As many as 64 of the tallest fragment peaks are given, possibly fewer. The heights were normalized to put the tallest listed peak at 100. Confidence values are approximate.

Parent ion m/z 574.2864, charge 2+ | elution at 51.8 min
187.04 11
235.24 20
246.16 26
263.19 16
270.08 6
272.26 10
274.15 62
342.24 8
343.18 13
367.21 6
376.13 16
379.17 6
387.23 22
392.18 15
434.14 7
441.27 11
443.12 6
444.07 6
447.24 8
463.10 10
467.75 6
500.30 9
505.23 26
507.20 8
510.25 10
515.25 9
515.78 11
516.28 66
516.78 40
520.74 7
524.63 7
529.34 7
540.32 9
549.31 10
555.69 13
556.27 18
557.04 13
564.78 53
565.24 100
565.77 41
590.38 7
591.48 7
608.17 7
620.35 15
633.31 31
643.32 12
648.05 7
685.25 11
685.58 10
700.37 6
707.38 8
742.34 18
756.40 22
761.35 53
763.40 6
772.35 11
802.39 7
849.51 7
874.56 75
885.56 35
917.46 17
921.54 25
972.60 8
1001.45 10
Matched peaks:
- a2, 246.16
- b2, 274.15
- y3, 376.13
- b3, 387.23
- y4, 505.23
- b4, 515.25
- parent-18(2+), 565.24
- y5, 633.31
- b5, 643.32
- y6, 761.35
- b6, 772.35
- y7, 874.56
- b8, 1001.45
Candidate peptides:
* SWLQQETQK (99%)
PTMs: none
Monoisotopic mass: 1146.5669 Da
Precursor error: -7.6 ppm
Intensity explained: 39%
Bonds covered: 6 of 8

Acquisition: This sample is of Prymnesium parvum origin. Sample details: strain: 12B1; material: lyophilized cell pellet; extract: tryptic peptides (urea/SDS lysate). Digest: trypsin. Note that the data were acquired on Orbitrap Fusion with CID fragmentation. Expect fragment mass errors of up to 0.5 m/z.